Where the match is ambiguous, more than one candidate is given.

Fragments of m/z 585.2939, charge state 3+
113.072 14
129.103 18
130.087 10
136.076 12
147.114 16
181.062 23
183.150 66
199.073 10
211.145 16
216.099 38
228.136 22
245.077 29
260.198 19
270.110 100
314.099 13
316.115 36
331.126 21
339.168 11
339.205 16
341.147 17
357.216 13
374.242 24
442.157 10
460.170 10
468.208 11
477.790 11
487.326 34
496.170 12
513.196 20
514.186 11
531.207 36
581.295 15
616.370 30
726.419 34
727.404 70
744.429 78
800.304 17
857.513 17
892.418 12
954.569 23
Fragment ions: {"270.110": "int. PGD", "744.429": "y6", "727.404": "y6-NH3", "183.150": "int. PI-CO", "216.099": "b2", "316.115": "int. DEA", "531.207": "b5", "487.326": "y4", "616.370": "y5", "245.077": "int. DE", "374.242": "y3", "954.569": "y8", "228.136": "int. LN", "331.126": "b3", "513.196": "b5-H2O", "260.198": "y2", "129.103": "y1-H2O", "341.147": "int. APGD", "857.513": "y7", "800.304": "b8", "339.205": "int. PIQ", "147.114": "y1", "211.145": "int. PI", "357.216": "y3-NH3", "314.099": "b3-NH3", "514.186": "b5-NH3", "477.790": "y8++", "460.170": "b4", "199.073": "b2-NH3", "442.157": "b4-H2O", "130.087": "y1-NH3"}
Candidate: SQDEAPGDPIQQ[Deamidated]LNLK
Confidence: 98%
Other contenders: none
Chemical formula: C74H120N20O29
Precursor error: +3.9 ppm
Bonds covered: 12 of 15
Protein match: Fermitin family homolog 3 (FERMT3, Q86UX7)
Location: 390-405
Order not shown by the fragments: S1-Q2, P6-D8

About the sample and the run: Species of origin: Homo sapiens. Peptides were generated by digestion with trypsin. How were the ions fragmented? By HCD.